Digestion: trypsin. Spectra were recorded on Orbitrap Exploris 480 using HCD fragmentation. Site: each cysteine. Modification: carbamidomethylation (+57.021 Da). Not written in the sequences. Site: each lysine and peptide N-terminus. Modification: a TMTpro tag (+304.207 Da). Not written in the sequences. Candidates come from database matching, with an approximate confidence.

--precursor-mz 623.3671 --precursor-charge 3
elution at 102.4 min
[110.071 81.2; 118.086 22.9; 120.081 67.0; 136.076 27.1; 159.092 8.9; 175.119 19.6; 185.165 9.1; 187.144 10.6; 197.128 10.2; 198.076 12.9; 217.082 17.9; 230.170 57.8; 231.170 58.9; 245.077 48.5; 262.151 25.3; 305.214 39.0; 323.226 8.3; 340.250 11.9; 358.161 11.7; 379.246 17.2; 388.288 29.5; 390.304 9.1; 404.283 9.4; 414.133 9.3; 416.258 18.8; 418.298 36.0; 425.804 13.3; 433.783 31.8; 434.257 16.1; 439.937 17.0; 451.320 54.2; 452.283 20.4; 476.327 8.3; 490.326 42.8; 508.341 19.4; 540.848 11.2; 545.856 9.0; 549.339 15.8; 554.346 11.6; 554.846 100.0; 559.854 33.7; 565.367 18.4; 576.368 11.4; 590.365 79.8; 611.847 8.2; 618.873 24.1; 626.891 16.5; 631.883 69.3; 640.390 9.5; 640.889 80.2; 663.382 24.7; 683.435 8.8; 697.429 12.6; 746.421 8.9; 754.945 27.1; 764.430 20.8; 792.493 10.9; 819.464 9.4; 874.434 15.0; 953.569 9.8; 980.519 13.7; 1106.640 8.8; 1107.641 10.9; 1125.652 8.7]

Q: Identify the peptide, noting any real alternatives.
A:
  EKLEATIN[+0.9840]ELV, probability 0.99

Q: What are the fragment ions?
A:
* 118.086 = y1
* 231.170 = y2
* 434.257 = b1
* 433.783 = b2^2
* 490.326 = b3^2
* 554.846 = b4^2
* 590.365 = b5^2
* 640.889 = b6^2
* 697.429 = b7^2
* 754.945 = b8^2
* 819.464 = b9^2
* 631.883 = b6-18^2
* 358.161 = int IN[+0.9840]E
* 305.214 = cleaved tag

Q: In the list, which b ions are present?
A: b1, b2, b3, b4, b5, b6, b7, b8 and b9.

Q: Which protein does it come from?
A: Thioredoxin (TXN, P10599), residues 95 to 105.

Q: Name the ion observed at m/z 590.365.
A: m/z 590.365 represents b5^2, namely the first 5 residues (EKLEA), charge 2+.